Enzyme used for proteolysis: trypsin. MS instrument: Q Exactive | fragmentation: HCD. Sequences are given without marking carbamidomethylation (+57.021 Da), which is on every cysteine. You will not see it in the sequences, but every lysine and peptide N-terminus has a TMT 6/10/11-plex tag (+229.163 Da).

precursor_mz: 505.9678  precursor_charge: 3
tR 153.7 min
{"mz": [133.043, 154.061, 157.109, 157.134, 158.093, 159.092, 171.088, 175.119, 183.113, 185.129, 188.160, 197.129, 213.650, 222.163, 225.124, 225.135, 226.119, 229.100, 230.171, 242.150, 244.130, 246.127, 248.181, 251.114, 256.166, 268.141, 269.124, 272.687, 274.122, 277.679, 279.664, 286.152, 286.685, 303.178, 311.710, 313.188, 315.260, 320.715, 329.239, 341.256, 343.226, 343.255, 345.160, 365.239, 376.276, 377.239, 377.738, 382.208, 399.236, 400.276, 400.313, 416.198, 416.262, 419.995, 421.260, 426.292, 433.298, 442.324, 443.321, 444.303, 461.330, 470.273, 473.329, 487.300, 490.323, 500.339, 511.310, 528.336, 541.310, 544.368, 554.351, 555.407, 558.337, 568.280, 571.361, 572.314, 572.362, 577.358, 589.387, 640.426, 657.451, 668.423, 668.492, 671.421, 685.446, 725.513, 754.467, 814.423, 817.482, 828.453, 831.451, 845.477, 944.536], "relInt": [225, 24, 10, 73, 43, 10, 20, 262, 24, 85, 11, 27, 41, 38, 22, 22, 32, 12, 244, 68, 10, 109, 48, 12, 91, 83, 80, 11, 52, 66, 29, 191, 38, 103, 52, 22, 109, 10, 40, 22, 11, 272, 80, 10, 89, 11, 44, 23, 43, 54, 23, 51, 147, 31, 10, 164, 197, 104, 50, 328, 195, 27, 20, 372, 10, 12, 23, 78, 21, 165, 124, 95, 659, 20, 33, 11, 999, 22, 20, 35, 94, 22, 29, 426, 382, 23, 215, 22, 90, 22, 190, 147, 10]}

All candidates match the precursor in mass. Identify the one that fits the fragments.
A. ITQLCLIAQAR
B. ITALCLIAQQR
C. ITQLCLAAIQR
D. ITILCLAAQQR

ITQLCLAAIQR, listed as C.

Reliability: firm, 99%
Assigned peaks:
imm(C(cam)): 133.043
y1-H2O: 157.109
internal-LA-CO: 157.134
y1-NH3: 158.093
y1: 175.119
internal-LA: 185.129
cleaved tag: 230.171
internal-QL: 242.150
internal-LC-CO: 246.127
internal-LAA: 256.166
internal-LC: 274.122
y2-NH3: 286.152
y2: 303.178
internal-AIQ: 313.188
a1: 315.260
b1: 343.255
internal-CLA: 345.160
y3-NH3: 399.236
internal-CLAA: 416.198
y3: 416.262
b2-H2O: 426.292
b2: 444.303
y4-NH3: 470.273
y4: 487.300
y5-NH3: 541.310
a3: 544.368
b3-H2O: 554.351
y5: 558.337
b3: 572.362
a4: 657.451
b4-NH3: 668.423
y6: 671.421
b4: 685.446
y7-NH3: 814.423
a5: 817.482
b5-NH3: 828.453
y7: 831.451
b5: 845.477
y8: 944.536
Further peaks fit a co-eluting peptide: VIILGDSGVGK, 3+, precursor 505.99. Ions: y1 376.276, y2 433.298, b2 442.324, b3 555.407, y4 589.387, b4 668.492, b5 725.513